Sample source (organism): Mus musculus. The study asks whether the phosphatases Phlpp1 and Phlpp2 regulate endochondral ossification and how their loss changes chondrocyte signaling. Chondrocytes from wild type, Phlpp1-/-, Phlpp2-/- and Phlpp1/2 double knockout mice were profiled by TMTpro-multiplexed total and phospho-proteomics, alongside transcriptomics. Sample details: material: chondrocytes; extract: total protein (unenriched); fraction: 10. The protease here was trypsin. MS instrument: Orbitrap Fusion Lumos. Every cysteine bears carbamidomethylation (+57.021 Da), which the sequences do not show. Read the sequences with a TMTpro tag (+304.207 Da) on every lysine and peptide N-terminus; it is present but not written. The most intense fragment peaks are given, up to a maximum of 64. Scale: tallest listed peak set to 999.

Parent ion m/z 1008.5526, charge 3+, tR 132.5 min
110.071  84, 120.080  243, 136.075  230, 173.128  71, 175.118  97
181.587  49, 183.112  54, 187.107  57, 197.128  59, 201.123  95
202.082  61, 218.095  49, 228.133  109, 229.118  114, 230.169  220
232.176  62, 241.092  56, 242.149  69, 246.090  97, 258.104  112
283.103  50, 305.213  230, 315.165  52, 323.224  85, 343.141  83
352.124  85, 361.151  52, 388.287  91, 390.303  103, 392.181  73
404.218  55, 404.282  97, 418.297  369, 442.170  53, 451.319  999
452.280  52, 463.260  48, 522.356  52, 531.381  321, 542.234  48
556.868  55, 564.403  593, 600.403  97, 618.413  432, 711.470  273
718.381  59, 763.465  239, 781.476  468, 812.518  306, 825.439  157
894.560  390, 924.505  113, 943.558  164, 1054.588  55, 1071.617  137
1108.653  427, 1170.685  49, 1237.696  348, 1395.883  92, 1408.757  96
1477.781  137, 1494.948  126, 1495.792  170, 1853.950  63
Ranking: {"LLSYLDVEGNSINMVQMTFLK": 0.99}
Mods: only the fixed ones | Calculated mass: 3022.6368 Da | Precursor error: -0.3 ppm | Backbone bonds with an ion: 16 of 20 | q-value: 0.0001 | Organism: Mus musculus | Measured neutral mass: 3022.636 Da
Interpreted peaks: [(120.08, "immonium F"), (136.08, "immonium Y"), (173.13, "internal LS-CO"), (183.11, "internal LS-H2O"), (201.12, "internal LS"), (202.08, "internal NS"), (218.10, "internal NM-CO"), (228.13, "internal IN"), (229.12, "internal LD"), (246.09, "internal NM"), (305.21, "tag ion"), (315.17, "internal NSI"), (343.14, "internal QMT-H2O"), (361.15, "internal QMT"), (390.30, "a1"), (392.18, "internal YLD"), (418.30, "b1"), (451.32, "y1"), (531.38, "b2"), (564.40, "y2"), (600.40, "b3-H2O"), (618.41, "b3"), (711.47, "y3"), (763.47, "b4-H2O"), (781.48, "b4"), (812.52, "y4"), (894.56, "b5"), (943.56, "y5"), (1054.59, "y6-NH3"), (1071.62, "y6"), (1108.65, "b7"), (1170.69, "y7"), (1237.70, "b8"), (1408.76, "b10"), (1477.78, "b11-H2O"), (1495.79, "b11"), (1853.95, "b14")]